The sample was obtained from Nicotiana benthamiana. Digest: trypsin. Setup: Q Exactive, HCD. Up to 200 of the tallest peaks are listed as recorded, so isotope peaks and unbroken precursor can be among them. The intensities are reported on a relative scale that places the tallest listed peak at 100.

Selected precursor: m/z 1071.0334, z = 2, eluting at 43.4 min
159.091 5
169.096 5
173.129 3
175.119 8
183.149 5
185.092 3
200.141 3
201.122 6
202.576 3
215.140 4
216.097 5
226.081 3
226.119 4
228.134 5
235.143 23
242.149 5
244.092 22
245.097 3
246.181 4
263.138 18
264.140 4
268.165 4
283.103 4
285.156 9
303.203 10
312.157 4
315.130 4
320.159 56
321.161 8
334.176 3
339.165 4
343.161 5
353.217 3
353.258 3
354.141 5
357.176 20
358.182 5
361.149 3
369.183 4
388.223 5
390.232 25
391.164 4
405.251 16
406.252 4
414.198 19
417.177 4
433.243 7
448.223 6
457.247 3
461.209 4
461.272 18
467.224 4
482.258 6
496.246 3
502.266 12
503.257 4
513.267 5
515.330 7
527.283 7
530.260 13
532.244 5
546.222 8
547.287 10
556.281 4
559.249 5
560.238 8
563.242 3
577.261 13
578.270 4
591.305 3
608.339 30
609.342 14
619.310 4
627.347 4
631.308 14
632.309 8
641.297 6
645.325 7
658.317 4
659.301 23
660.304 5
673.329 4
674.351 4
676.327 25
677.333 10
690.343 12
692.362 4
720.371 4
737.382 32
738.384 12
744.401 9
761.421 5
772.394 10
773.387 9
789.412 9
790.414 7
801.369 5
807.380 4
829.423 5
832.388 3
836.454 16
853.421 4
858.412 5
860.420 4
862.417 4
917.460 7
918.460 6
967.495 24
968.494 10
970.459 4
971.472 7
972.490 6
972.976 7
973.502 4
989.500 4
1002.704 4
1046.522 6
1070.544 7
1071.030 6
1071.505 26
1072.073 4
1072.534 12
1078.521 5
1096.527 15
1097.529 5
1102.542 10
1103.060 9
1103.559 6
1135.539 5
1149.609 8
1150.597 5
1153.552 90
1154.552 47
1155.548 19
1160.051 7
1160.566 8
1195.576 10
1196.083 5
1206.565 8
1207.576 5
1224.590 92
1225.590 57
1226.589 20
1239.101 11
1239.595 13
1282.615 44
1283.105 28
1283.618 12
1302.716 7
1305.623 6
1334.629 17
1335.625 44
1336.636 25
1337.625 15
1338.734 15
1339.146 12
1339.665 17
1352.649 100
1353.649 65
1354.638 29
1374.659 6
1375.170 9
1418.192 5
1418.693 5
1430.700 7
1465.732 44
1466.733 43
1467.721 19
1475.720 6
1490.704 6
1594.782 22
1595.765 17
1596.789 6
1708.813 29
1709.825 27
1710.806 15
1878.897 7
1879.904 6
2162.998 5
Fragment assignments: y13 = 1352.649; y12 = 1224.590; y11 = 1153.552; y13 13C = 1353.649; y12 13C = 1225.590; b3 = 320.159; y11 13C = 1154.552; y14 = 1465.732; y13-NH3 = 1335.625; y14 13C = 1466.733; y7 = 737.382; y6 = 608.339; y16 = 1708.813; y16 13C = 1709.825; y13-NH3 13C = 1336.636; y4 = 390.232; b6 = 676.327; y9 = 967.495; b6-NH3 = 659.301; a2 = 235.143; int. NE = 244.092; y15 = 1594.782; y12 13C2 = 1226.589; int. LNE = 357.176; int. GLNE = 414.198; y11 13C2 = 1155.548; b2 = 263.138; y5 = 461.272; y13-H2O = 1334.629; a4 = 405.251; y8 = 836.454; y10 = 1096.527; y6 13C = 609.342; b5-NH3 = 530.260; y7 13C = 738.384; b6 13C = 677.333; y3 = 303.203; y9 13C = 968.494; b7-NH3 = 772.394; b5 = 547.287; int. GLN = 285.156; b7 = 789.412; b3 13C = 321.161; y12-H2O = 1206.565; y18 = 1878.897; b8 = 917.460; b9-NH3 = 971.472; b4 = 433.243; b7 13C = 790.414; b12 = 1305.623; prec++ = 1071.030; b8 13C = 918.460; y18 13C = 1879.904; y10 13C = 1097.529; a7 = 761.421; int. ASG = 216.097; b6-NH3 13C = 660.304; int. IQ = 242.149; y10-H2O = 1078.521; int. LNE 13C = 358.182; y11-H2O = 1135.539; int. LN = 228.134; y12-H2O 13C = 1207.576; int. GEMV = 417.177; a4 13C = 406.252; int. LNE-H2O = 339.165; b6-H2O = 658.317; b2 13C = 264.140; y2 = 246.181; int. NE-H2O = 226.081; int. YGL = 334.176; int. NE 13C = 245.097; y6-NH3 = 591.305; int. LN-CO = 200.141
Best hit: VYGLNEIQAGEMVEFASGVK
Probability: 0.99
Modified residues: none; Calculated monoisotopic mass: 2140.0511 Da; Precursor mass error: +0.6 ppm; Precursor neutral mass: 2140.052 Da; Order taken from the database: V1-Y2, V19-K20